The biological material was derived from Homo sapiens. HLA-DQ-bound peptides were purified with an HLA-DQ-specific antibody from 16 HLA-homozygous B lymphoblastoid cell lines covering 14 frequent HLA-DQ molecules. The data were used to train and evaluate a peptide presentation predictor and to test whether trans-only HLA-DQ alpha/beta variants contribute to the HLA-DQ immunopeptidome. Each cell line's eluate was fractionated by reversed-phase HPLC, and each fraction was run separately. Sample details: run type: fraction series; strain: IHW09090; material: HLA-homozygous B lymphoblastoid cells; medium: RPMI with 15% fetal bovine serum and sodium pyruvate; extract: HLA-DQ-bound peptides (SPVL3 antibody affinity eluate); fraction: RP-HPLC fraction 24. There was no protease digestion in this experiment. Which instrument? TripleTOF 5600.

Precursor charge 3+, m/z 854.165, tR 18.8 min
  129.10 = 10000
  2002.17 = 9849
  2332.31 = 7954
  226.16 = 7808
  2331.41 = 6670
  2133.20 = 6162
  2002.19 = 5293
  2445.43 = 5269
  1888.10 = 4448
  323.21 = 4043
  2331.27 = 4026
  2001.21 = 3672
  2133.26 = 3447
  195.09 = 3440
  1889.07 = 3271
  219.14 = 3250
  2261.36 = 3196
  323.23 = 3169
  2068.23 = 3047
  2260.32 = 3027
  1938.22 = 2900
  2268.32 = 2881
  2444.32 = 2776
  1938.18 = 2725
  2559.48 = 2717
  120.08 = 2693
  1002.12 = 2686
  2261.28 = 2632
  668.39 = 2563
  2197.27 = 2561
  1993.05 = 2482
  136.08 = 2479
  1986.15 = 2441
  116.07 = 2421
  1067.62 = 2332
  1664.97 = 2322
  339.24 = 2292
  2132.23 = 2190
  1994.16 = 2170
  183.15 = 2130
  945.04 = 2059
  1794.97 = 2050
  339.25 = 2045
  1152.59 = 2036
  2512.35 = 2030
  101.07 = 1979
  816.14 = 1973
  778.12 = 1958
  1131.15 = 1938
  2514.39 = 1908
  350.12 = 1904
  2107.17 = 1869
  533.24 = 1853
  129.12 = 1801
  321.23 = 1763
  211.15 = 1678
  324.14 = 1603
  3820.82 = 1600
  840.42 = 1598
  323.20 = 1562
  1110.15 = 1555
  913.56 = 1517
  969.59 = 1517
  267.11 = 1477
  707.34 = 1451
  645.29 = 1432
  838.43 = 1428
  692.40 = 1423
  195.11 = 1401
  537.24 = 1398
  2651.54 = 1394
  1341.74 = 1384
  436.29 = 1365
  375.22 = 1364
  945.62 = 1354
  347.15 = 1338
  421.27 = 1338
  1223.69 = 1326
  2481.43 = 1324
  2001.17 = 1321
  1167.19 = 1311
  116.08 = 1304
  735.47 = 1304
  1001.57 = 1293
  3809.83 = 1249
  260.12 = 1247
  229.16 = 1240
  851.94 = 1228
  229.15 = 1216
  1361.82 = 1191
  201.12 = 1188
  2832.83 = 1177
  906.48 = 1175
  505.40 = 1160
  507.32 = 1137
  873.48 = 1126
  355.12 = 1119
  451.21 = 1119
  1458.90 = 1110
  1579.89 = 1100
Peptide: LPKPPKPVSKM(+15.99)RMATPLLMQALP - leaning / LPKPPKPVSKMRM(+15.99)ATPLLMQALP - doubtful
The doubt is over which residue is modified.
Protein match: HLA class II histocompatibility antigen gamma chain (CD74, P04233); Protein positions: 97-119; Organism: Homo sapiens
Fragment ions, assuming the first: {"116.07": "y1", "229.15": "y2", "1341.74": "y12", "339.24": "b3", "436.29": "b4", "1889.07": "b17", "945.04": "b17^2", "2002.17": "b18", "1001.57": "b18^2", "2133.20": "b19", "2261.28": "b20", "1131.15": "b20^2", "2332.31": "b21", "2445.43": "b22", "2107.17": "y19-H2O", "321.23": "b3-H2O", "1938.18": "b18-CH4SO", "2197.27": "b20-CH4SO", "2268.32": "b21-CH4SO", "183.15": "a2", "323.21": "int. PKP"}